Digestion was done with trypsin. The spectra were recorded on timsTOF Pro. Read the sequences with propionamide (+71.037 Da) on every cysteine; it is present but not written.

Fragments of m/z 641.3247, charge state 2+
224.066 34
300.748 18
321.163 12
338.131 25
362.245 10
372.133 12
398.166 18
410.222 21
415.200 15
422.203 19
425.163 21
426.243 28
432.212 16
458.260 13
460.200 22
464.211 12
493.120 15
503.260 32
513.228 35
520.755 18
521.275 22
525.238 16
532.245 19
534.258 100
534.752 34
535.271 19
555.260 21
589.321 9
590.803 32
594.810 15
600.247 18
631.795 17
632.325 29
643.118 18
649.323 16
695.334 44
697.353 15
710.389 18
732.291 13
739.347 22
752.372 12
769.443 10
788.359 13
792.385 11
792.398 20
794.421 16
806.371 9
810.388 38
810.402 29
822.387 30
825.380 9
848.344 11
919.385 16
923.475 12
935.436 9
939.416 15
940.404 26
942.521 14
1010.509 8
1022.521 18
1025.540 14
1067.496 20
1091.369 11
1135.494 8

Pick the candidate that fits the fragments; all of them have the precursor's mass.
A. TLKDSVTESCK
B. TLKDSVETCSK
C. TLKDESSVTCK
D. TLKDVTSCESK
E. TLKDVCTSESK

C = TLKDESSVTCK. b and y ion matches: 6 for A, 5 for B, 9 for C, 5 for D and 5 for E.

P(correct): 0.99
Peak assignments: 321.163 = y2, 422.203 = y3, 458.260 = b4, 503.260 = y4-18, 521.275 = y4, 534.258 = y9(2+), 590.803 = y10(2+), 632.325 = prec-18(2+), 695.334 = y6, 806.371 = y7-18, 939.416 = y8, 1067.496 = y9